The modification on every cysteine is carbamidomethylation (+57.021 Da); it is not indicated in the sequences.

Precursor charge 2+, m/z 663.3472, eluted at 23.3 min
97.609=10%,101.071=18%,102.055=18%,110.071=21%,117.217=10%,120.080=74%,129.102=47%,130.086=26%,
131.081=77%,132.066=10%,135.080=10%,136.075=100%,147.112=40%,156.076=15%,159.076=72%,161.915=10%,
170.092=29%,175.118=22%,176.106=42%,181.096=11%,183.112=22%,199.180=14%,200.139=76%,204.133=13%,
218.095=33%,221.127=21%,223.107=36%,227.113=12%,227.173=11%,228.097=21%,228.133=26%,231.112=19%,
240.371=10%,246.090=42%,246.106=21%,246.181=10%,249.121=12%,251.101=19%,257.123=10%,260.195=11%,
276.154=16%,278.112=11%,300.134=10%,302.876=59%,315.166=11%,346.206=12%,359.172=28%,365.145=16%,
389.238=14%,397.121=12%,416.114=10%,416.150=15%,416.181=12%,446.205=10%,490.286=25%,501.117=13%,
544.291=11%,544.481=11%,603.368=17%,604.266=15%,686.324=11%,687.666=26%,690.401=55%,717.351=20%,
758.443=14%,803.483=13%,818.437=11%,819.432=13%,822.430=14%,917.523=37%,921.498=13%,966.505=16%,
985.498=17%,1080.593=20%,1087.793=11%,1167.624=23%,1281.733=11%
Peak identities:
147.112  y1
276.154  y2
389.238  y3
490.286  y4
603.368  y5
690.401  y6
803.483  y7
917.523  y8
1080.593  y9
1167.624  y10
159.076  b2
246.106  b3
129.102  y1-18
130.086  y1-17
228.097  b3-18
131.081  a2
315.166  internal-NLS
365.145  internal-SYN
136.075  imm. Y
First choice: SASYNLSLTLQ(deam)K, very high, 99%
Monoisotopic mass: 1324.6874 Da
Matched intensity: 37%
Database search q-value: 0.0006
Source protein: LIM domain-binding protein 3 (Ldb3, Q9JKS4)
Species: Mus musculus
Measured neutral mass: 1324.680 Da

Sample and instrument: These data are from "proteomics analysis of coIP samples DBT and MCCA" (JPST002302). Organism: Mus musculus. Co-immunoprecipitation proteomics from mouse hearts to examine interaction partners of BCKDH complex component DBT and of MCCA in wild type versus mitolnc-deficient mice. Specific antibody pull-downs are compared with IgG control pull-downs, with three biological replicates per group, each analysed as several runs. Sample conditions: treatment: anti-DBT antibody pull-down. The peptides come from proteins digested with trypsin. Note that the data were acquired on Q Exactive with HCD fragmentation.